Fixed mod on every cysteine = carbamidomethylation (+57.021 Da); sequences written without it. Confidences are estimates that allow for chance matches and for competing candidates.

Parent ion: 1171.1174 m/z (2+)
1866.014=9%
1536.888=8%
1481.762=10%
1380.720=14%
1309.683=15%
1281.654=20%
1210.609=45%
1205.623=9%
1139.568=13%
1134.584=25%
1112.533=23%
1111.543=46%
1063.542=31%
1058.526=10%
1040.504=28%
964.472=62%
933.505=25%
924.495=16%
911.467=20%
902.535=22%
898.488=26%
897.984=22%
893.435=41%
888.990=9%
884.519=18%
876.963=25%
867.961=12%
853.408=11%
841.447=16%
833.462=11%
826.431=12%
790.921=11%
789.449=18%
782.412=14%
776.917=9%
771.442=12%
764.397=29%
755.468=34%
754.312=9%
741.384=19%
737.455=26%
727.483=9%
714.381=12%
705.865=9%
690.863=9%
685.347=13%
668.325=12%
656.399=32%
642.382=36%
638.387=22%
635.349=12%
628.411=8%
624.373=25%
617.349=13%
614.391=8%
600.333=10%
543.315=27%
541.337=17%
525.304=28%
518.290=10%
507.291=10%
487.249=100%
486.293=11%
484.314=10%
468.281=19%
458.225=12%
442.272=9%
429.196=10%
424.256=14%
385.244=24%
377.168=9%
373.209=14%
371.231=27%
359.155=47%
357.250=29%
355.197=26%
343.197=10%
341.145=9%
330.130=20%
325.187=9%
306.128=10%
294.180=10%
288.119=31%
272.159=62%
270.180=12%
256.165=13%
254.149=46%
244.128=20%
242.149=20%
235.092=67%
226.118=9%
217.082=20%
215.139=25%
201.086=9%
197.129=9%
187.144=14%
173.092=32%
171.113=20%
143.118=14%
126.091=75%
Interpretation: ITGLTK[+42.0106]VFPIHTSVEEAVAATD
Estimated confidence: very strong
PTMs: acetylation on K6; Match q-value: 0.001; Protein match: Anti-sigma-B factor antagonist (rsbV, Q9WVX8); Protein positions: 92-113; Taxon: Streptomyces coelicolor; Observed mass: 2340.220 Da
Marked peaks: Imm-K(ac)-NH3 126.09; Imm-K(ac) 143.12; a2 187.14; b2-H2O 197.13; b2 215.14; y2-H2O 217.08; internal AAT-H2O 226.12; y2 235.09; internal AVA 242.15; internal AAT 244.13; b3-H2O 254.15; b3 272.16; y3-H2O 288.12; y3 306.13; internal EEA 330.13; internal VAAT 343.20; a4 357.25; y4-H2O 359.16; internal TK[+42.0106]V 371.23; internal TGLT 373.21; y4 377.17; b4 385.24; internal VEEA 429.20; y5-H2O 458.23; b5-H2O 468.28; internal LTK[+42.0106]V 484.31; b5 486.29; internal PIHTSV 635.35; b6-H2O 638.39; b6 656.40; b7-H2O 737.46; b7 755.47; b15++ 833.46; b8-H2O 884.52; b16-H2O++ 888.99; b16++ 897.98; b16++ isotope 898.49; b8 902.54; b17-H2O++ 924.50; b17++ 933.51; b14 1536.89; b17 1866.01

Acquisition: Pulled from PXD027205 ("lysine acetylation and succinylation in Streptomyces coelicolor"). Taxon: Streptomyces coelicolor. Mycelium from TSB with 50 mM glucose was lysed in urea buffer with deacetylase inhibitors, TCA-precipitated and trypsin-digested. Acetyl- or succinyl-lysine peptides were enriched with antibody beads and run by nanoLC-MS/MS, data-dependent top 20, on a Q Exactive Orbitrap. Conditions of this sample: strain: M145; material: mycelium cells; medium: TSB with 50 mM glucose; time: log phase, 2 days. Digestion: trypsin. Tandem mass spectra were obtained on Q Exactive HF-X by means of HCD fragmentation.